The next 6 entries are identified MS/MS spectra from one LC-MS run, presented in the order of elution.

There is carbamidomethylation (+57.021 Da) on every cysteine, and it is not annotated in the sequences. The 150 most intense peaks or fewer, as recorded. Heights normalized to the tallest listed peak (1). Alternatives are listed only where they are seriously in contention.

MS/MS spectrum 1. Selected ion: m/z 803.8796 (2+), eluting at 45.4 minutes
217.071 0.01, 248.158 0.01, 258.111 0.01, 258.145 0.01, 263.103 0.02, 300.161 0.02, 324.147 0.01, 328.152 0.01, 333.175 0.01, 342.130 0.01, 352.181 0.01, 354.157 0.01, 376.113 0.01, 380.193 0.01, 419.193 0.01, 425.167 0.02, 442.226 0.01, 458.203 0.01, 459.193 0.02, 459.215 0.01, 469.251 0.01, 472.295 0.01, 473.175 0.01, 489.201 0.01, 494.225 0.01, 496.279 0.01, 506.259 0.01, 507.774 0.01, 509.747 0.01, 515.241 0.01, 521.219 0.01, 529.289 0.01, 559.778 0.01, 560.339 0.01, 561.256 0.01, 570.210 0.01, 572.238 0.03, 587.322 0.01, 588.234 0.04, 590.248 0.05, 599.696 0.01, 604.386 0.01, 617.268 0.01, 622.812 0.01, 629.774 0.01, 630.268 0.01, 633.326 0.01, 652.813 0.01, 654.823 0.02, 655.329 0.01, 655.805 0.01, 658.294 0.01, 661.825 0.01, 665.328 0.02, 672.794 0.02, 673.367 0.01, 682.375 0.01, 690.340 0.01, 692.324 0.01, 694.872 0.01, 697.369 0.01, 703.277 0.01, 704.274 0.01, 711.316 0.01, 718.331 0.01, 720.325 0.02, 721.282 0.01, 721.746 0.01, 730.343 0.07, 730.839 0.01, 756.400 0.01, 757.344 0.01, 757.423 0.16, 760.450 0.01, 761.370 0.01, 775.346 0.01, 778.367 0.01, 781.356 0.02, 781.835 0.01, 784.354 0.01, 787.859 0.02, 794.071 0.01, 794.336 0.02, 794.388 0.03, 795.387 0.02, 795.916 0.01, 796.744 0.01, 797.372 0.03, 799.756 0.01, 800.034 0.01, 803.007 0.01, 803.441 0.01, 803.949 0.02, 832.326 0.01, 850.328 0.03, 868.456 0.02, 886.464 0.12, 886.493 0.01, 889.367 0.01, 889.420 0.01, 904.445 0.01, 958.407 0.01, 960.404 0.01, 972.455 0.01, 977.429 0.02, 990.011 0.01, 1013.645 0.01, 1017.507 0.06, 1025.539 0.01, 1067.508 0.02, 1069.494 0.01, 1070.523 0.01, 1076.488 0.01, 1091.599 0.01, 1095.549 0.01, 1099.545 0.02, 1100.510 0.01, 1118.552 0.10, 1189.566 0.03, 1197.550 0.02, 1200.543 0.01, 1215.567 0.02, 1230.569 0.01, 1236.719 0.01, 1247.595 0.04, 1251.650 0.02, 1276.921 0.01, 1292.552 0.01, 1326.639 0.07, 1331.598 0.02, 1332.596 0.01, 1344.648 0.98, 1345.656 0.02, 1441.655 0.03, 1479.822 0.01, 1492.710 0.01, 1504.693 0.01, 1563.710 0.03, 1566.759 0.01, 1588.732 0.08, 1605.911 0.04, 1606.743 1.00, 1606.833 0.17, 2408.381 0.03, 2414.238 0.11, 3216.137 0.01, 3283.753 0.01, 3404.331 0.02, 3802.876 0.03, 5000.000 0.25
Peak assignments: 757.423 is y6 | 886.464 is y7 | 1017.507 is y8 | 1118.552 is y9 | 559.778 is y9++ | 1247.595 is y10 | 1344.648 is y11 | 730.343 is y12++ | 263.103 is b2 | 489.201 is b4 | 590.248 is b5 | 721.282 is b6 | 850.328 is b7 | 1331.598 is b11 | 258.145 is y2-H2O | 868.456 is y7-H2O | 1230.569 is y10-NH3 | 1326.639 is y11-H2O | 1441.655 is y12-H2O | 572.238 is b5-H2O | 703.277 is b6-H2O | 832.326 is b7-H2O | 1606.743 is parent | 328.152 is internal-PET | 342.130 is internal-DPE | 459.193 is internal-PETM | 588.234 is internal-PETME | 704.274 is b6-H2O isotope | 730.839 is y12++ isotope | 1332.596 is b11 isotope | 1345.656 is y11 isotope
Best match: FDPETMEPLRDEK (0.99)
Theoretical neutral mass: 1605.7345 Da
Mass error: +6.3 ppm

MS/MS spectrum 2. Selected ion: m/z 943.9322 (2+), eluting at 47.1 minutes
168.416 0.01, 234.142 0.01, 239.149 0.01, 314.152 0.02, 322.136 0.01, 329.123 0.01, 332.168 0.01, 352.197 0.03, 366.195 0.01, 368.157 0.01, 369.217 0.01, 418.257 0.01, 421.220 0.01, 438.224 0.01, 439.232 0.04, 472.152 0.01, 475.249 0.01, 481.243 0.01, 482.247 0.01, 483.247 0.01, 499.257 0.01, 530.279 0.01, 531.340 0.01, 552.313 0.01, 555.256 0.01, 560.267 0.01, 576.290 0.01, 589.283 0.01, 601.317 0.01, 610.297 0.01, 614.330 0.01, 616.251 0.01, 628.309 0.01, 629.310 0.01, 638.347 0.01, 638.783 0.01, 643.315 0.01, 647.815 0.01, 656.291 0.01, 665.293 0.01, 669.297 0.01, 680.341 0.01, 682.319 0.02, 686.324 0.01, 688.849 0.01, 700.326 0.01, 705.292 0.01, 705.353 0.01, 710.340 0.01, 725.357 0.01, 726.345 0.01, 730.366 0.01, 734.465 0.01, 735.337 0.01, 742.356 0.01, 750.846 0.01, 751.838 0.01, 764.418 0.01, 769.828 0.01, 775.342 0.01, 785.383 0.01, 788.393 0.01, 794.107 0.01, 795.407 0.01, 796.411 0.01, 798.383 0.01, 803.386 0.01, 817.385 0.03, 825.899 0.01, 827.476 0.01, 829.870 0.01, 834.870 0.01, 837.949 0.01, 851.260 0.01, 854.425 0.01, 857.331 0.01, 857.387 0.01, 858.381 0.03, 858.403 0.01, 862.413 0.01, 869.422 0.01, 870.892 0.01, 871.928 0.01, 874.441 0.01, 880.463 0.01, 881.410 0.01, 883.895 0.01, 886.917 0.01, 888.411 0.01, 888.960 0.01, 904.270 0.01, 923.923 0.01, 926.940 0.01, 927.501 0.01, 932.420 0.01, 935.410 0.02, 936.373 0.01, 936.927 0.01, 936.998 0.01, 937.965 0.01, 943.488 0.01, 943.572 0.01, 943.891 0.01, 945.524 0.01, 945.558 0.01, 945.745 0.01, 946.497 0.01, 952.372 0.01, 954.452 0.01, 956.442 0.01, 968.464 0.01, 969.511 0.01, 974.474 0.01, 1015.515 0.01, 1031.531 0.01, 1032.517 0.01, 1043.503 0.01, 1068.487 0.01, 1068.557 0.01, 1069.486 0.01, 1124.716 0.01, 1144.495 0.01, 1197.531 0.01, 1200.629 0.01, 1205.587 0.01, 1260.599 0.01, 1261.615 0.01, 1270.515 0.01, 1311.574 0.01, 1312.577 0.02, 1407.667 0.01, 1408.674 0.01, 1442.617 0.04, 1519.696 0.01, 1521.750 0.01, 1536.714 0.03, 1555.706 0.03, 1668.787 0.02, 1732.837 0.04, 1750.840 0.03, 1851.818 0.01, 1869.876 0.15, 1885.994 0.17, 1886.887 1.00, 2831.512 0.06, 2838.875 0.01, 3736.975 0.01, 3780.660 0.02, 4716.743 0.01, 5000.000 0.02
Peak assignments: 643.315 is y5 | 817.385 is y7 | 954.452 is y8 | 1068.487 is y9 | 1197.531 is y10 | 1311.574 is y11 | 656.291 is y11++ | 1442.617 is y12 | 1555.706 is y13 | 1668.787 is y14 | 332.168 is b3 | 576.290 is b5 | 825.899 is y14-H2O++ | 314.152 is b3-H2O | 935.410 is parent-NH3++ | 1069.486 is y9 isotope
Best match: MSLIMNENHSSFSYAR (0.90)
Theoretical neutral mass: 1885.8451 Da
Mass error: +2.5 ppm

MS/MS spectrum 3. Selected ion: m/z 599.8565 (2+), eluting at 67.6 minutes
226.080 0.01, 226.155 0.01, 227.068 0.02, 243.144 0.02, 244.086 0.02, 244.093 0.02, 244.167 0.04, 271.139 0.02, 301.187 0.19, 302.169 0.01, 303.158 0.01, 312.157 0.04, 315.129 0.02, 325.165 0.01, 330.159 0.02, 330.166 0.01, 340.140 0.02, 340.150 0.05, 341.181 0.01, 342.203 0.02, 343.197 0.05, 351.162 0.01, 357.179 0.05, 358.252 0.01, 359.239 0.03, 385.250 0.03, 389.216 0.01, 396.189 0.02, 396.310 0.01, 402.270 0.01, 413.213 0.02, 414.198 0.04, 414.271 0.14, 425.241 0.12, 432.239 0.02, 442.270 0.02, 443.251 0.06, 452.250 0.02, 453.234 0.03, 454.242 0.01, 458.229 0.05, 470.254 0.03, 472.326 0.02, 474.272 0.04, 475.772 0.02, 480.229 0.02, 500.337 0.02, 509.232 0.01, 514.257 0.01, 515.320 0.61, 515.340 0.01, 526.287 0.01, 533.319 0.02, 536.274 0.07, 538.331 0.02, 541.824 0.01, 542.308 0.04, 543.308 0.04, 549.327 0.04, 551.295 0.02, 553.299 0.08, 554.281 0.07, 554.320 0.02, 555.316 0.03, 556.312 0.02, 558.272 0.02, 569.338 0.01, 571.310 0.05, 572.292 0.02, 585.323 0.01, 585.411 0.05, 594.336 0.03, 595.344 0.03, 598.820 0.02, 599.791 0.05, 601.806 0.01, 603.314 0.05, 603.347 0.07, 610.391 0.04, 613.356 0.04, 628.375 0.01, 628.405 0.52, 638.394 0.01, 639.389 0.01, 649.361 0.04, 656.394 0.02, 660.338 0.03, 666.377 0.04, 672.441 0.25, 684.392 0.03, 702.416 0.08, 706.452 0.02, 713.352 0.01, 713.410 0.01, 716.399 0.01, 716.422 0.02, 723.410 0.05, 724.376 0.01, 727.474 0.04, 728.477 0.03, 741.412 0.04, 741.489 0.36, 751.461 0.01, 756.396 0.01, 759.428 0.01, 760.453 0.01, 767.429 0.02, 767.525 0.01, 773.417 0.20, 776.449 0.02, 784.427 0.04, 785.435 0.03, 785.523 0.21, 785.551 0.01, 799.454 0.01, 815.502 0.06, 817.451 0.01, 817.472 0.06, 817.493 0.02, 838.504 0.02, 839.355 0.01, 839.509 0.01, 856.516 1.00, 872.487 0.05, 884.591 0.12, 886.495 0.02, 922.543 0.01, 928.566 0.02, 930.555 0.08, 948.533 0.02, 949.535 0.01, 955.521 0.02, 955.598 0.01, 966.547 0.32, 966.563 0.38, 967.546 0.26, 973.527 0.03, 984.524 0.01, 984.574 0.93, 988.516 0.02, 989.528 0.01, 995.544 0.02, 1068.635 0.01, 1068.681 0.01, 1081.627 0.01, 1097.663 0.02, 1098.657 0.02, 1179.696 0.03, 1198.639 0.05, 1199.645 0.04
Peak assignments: 244.167 is y2 | 301.187 is y3 | 414.271 is y4 | 515.320 is y5 | 628.405 is y6 | 741.489 is y7 | 856.516 is y8 | 984.574 is y9 | 1097.663 is y10 | 549.327 is y10++ | 343.197 is b3 | 458.229 is b4 | 571.310 is b5 | 684.392 is b6 | 226.155 is y2-H2O | 610.391 is y6-H2O | 838.504 is y8-H2O | 966.563 is y9-H2O | 553.299 is b5-H2O | 554.281 is b5-NH3 | 666.377 is b6-H2O | 767.429 is b7-H2O | 244.093 is internal-QD | 342.203 is internal-DLI | 357.179 is internal-LQD | 443.251 is internal-DLIT | 839.509 is y8-H2O isotope
Best match: TLQDLITLGPK (0.99)
Theoretical neutral mass: 1197.6969 Da
Mass error: +1.3 ppm

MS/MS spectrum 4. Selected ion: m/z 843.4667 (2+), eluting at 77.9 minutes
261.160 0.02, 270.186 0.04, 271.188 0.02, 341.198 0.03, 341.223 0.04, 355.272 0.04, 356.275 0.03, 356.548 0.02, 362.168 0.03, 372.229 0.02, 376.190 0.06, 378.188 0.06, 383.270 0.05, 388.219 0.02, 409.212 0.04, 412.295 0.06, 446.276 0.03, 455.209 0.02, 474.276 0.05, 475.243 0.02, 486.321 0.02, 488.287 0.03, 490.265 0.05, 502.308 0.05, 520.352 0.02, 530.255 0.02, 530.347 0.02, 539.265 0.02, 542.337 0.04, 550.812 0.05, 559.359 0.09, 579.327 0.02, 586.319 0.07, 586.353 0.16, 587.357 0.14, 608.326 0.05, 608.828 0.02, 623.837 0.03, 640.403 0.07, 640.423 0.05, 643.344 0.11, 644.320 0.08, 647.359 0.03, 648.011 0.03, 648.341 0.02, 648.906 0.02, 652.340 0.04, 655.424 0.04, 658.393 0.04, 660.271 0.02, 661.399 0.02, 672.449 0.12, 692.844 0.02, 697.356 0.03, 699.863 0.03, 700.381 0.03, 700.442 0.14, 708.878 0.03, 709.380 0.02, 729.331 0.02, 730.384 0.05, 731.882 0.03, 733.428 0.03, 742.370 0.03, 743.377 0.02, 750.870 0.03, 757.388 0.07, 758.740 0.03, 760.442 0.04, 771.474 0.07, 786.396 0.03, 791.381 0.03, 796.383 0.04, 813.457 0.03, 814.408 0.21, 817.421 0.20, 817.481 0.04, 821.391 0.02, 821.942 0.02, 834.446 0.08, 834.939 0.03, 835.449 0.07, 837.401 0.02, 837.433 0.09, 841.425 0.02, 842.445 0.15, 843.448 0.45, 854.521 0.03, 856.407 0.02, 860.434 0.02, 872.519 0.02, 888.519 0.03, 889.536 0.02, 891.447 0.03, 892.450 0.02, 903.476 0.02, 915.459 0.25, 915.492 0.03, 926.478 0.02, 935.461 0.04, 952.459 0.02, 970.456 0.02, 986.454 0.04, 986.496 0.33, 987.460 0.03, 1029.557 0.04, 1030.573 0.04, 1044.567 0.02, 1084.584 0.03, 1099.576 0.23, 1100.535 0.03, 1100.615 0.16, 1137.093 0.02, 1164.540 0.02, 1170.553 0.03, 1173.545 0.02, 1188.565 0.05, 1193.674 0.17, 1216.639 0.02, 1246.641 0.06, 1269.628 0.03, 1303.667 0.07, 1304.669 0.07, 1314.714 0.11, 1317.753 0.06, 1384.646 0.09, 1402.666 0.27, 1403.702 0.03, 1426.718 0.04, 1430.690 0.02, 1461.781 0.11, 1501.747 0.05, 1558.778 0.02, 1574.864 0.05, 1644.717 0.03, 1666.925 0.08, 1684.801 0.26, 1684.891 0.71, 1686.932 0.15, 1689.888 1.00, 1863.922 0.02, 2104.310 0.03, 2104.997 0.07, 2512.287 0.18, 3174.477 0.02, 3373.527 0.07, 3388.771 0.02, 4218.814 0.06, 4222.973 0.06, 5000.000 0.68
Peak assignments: 586.319 is y5 | 643.344 is y6 | 757.388 is y7 | 814.408 is y8 | 915.459 is y9 | 986.496 is y10 | 1099.576 is y11 | 1246.641 is y12 | 623.837 is y12++ | 1303.667 is y13 | 652.340 is y13++ | 708.878 is y14++ | 270.186 is b3 | 383.270 is b4 | 700.442 is b7 | 771.474 is b8 | 872.519 is b9 | 1100.615 is b12 | 1426.718 is b15 | 796.383 is y8-H2O | 699.863 is y14-H2O++ | 854.521 is b9-H2O | 355.272 is a4 | 672.449 is a7 | 709.380 is y14++ isotope | 1304.669 is y13 isotope
Best match: LGVLGFLATGNGPNDIK (0.99)
Theoretical neutral mass: 1684.9148 Da
Mass error: +2.4 ppm

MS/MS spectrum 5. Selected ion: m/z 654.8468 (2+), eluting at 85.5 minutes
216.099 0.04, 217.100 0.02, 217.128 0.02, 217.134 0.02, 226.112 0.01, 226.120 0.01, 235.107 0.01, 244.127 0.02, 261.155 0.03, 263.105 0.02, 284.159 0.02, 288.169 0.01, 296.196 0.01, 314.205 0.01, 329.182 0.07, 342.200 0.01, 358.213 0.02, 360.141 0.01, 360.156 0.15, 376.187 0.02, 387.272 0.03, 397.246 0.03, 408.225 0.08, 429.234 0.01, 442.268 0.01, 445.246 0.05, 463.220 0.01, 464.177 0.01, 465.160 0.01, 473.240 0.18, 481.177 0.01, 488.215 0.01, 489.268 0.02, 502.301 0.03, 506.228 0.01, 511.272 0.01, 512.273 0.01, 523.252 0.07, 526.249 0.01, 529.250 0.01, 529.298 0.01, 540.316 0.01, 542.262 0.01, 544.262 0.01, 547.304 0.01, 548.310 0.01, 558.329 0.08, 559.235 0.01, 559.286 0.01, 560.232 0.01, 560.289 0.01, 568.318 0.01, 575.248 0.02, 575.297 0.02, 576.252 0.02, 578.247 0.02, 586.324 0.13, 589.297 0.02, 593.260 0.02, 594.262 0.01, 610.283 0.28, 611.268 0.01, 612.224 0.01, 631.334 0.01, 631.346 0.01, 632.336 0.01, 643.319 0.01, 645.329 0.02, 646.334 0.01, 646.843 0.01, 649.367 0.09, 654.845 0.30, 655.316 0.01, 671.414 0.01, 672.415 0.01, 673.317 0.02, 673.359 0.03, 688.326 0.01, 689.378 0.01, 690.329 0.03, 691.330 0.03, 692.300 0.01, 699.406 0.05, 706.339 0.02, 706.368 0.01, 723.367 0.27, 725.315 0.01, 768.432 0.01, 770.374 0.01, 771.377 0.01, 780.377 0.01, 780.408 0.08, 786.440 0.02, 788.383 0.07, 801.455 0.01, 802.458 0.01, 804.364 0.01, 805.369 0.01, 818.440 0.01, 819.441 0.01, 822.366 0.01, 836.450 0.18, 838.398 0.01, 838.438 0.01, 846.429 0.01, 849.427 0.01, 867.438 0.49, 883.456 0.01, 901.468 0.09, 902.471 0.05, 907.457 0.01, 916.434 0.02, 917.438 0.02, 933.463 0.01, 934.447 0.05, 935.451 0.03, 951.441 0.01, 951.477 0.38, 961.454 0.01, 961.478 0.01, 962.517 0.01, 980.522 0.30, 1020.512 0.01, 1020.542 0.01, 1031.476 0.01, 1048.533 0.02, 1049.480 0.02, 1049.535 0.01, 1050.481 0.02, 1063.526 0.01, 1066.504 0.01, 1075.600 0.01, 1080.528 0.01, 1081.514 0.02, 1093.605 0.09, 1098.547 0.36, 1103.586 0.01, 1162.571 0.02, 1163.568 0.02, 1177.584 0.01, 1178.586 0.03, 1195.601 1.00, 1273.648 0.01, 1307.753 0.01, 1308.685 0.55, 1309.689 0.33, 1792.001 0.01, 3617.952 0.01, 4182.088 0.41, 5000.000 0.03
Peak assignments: 261.155 is y2 | 408.225 is y3 | 523.252 is y4 | 610.283 is y5 | 723.367 is y6 | 836.450 is y7 | 951.477 is y8 | 1098.547 is y9 | 1195.601 is y10 | 358.213 is b3 | 473.240 is b4 | 586.324 is b5 | 699.406 is b6 | 786.440 is b7 | 901.468 is b8 | 1048.533 is b9 | 1162.571 is b10 | 244.127 is y2-NH3 | 506.228 is y4-NH3 | 593.260 is y5-NH3 | 706.339 is y6-NH3 | 818.440 is y7-H2O | 933.463 is y8-H2O | 934.447 is y8-NH3 | 1080.528 is y9-H2O | 1081.514 is y9-NH3 | 1177.584 is y10-H2O | 589.297 is y10-H2O++ | 568.318 is b5-H2O | 768.432 is b7-H2O | 883.456 is b8-H2O | 445.246 is a4 | 558.329 is a5 | 671.414 is a6 | 1020.542 is a9 | 654.845 is parent++ | 1308.685 is parent | 235.107 is internal-FD-CO | 263.105 is internal-FD | 296.196 is internal-LLS-H2O | 314.205 is internal-LLS | 342.200 is internal-DLL | 360.156 is internal-PFD | 376.187 is internal-FDL | 429.234 is internal-DLLS | 463.220 is internal-LSDF | 464.177 is internal-SDFN | 489.268 is internal-FDLL | 673.359 is internal-PFDLLS | 594.262 is y5-NH3 isotope | 672.415 is a6 isotope | 819.441 is y7-H2O isotope | 902.471 is b8 isotope | 935.451 is y8-NH3 isotope | 1049.535 is b9 isotope | 1163.568 is b10 isotope | 1309.689 is parent isotope
Best match: LPFDLLSDFNK (0.99)
Theoretical neutral mass: 1307.6762 Da
Mass error: +2.2 ppm

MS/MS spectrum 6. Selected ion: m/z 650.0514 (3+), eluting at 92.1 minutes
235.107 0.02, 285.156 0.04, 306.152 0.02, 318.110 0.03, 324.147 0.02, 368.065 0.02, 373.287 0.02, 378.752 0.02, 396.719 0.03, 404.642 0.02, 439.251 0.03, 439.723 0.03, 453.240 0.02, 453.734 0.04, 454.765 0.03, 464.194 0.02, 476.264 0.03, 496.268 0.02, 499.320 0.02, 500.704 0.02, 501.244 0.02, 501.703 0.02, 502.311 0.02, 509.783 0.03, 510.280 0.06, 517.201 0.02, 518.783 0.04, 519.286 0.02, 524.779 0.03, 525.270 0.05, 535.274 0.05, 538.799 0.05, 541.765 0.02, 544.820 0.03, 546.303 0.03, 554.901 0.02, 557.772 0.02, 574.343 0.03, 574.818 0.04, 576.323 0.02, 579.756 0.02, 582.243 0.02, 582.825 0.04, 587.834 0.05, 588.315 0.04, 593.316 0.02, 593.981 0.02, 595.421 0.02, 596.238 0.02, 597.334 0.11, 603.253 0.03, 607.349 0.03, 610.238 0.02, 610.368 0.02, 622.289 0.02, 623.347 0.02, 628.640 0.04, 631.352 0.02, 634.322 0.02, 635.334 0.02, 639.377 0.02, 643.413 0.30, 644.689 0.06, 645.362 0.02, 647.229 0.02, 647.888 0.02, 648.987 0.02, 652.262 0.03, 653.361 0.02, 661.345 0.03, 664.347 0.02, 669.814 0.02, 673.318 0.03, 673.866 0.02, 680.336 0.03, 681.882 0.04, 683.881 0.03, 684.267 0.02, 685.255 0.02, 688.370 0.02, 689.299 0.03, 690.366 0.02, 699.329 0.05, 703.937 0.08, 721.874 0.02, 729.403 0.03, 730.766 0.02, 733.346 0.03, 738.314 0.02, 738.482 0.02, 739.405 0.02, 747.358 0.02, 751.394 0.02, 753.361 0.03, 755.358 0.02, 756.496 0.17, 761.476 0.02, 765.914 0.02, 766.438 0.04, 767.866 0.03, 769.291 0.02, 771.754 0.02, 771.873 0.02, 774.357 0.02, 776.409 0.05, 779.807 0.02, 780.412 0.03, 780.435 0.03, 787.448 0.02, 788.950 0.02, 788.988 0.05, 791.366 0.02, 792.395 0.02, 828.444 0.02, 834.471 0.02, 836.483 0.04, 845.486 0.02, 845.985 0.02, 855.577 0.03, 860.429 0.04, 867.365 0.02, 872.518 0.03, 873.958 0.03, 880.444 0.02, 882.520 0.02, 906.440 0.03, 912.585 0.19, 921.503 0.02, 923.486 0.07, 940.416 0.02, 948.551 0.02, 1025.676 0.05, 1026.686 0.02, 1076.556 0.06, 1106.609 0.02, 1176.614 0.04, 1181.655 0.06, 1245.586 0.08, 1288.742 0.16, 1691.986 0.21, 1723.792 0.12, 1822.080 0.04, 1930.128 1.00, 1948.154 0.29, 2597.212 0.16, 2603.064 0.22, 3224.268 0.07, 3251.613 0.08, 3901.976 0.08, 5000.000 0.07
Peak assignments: 373.287 is y3 | 643.413 is y6 | 756.496 is y7 | 378.752 is y7++ | 855.577 is y8 | 912.585 is y9 | 1025.676 is y10 | 703.937 is y13++ | 788.988 is y15++ | 1691.986 is y16 | 396.719 is b7++ | 923.486 is b8 | 518.783 is b9++ | 653.361 is b12++ | 681.882 is b13++ | 525.270 is b5-NH3 | 906.440 is b8-NH3 | 453.240 is b8-H2O++ | 453.734 is b8-NH3++ | 509.783 is b9-H2O++ | 510.280 is b9-NH3++ | 1076.556 is b10-NH3 | 587.834 is b11-H2O++ | 588.315 is b11-NH3++ | 836.483 is b16-NH3++ | 1948.154 is parent | 285.156 is internal-IGN | 519.286 is b9++ isotope | 1026.686 is y10 isotope
Best match: QKDGILHMLGVIGNVLIK (0.98)
Theoretical neutral mass: 1947.1339 Da
Mass error: -0.8 ppm

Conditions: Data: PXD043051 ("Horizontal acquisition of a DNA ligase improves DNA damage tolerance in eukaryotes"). Sample from Adineta vaga. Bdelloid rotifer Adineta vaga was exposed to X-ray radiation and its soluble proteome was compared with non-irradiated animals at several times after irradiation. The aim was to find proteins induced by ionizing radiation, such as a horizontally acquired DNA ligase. Sample conditions: material: whole animal soluble protein extract. The protease used was trypsin. The data come from timsTOF Pro.